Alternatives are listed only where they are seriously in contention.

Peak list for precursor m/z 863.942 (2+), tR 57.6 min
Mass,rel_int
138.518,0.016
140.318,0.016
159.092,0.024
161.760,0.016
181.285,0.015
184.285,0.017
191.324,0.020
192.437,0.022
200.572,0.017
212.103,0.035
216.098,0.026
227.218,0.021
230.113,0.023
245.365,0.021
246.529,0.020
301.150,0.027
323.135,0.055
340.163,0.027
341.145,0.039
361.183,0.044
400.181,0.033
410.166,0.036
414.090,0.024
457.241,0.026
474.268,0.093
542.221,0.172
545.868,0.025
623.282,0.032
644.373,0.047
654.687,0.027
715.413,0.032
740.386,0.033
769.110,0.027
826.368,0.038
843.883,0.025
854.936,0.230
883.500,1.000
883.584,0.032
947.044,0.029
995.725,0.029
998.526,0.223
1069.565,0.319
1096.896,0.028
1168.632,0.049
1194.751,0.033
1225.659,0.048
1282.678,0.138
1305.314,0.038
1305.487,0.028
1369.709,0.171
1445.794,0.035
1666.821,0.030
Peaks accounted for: 212.103: b2-H2O+ | 216.098: internal QS | 230.113: b2+ | 301.150: internal SGGV | 340.163: b3-H2O+ | 341.145: b3-NH3+ | 361.183: y3+ | 457.241: y4-NH3+ | 474.268: y4+ | 542.221: b6-NH3+ | 644.373: y6+ | 715.413: y7+ | 740.386: y16-H2O++ | 826.368: b9-H2O+ | 854.936: p-H2O++ | 883.500: y9+ | 998.526: y10+ | 1069.565: y11+ | 1168.632: y12+ | 1225.659: y13+ | 1282.678: y14+ | 1369.709: y15+
Best hit: QTQSGGVADPAAAVLGER (99%)
PTMs: none
Chemical formula: C71H119N23O27
Calculated monoisotopic mass: 1725.8646 Da
Explained intensity: 78%
Backbone bonds with an ion: 12 of 17
From protein: Cytochrome c4 (THSYN_17090, A0A2K8UAQ7)
Position in protein: 112-129
Precursor neutral mass: 1725.869 Da

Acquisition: The sample derives from Candidatus Thiodictyon syntrophicum str. Cad16. Cell pellets lysed in sodium deoxycholate, sonicated, digested with iST kit; nanoLC C18 column, Q Exactive DDA, label-free quantification with MaxQuant. Conditions of this sample: strain: Cad16T; genome: GCA_002813775.1; material: cells from in situ dialysis bag culture; medium: autotrophic Pfennig's medium II; setting: Lake Cadagno chemocline, in situ. Proteins were cut into peptides with trypsin. The instrument was Q Exactive, and the fragmentation method was HCD.